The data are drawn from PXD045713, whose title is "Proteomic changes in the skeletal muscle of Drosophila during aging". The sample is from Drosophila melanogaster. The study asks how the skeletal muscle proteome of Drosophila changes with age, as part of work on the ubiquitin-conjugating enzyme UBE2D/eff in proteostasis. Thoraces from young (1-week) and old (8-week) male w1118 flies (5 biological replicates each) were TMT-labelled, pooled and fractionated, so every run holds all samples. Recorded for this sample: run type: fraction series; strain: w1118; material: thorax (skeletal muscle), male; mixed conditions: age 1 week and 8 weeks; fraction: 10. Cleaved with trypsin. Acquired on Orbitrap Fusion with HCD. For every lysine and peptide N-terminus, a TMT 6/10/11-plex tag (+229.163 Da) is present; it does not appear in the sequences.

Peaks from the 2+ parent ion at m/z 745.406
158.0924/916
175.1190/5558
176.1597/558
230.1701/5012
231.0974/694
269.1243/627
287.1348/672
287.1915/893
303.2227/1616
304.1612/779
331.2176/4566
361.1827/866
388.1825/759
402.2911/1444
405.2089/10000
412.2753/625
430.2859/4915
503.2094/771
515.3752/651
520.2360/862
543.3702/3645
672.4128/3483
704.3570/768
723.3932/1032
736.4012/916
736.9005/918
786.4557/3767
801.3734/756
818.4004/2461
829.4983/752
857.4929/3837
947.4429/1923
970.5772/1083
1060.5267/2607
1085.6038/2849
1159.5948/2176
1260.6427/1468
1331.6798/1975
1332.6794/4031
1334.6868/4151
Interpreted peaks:
158.0924  y1-NH3
175.1190  y1
230.1701  cleaved tag
231.0974  int. TE
287.1348  y2-NH3
303.2227  a1
304.1612  y2
331.2176  b1
388.1825  y3-NH3
402.2911  a2
405.2089  y3
412.2753  b2-H2O
430.2859  b2
503.2094  y4-NH3
515.3752  a3
520.2360  y4
543.3702  b3
672.4128  b4
704.3570  y6
736.4012  parent-H2O(2+)
736.9005  parent-NH3(2+)
786.4557  b5
801.3734  y7-NH3
818.4004  y7
829.4983  a6
857.4929  b6
947.4429  y8
970.5772  b7
1060.5267  y9
1085.6038  b8
1159.5948  y10
Possible peptides:
#1 TVIENALDTER (prob. 0.99)
Modified residues: only the fixed ones
Chemical formula: C60[13C]4H109N16[15N]O23
Share of listed intensity explained: 82%
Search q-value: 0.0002
Protein match: Protein unc-13 homolog 4B (stac, Q9VBY8)
Residues: 826-836
Organism: Drosophila melanogaster
Observed mass: 1488.797 Da
Order not fixed by the main ion series: none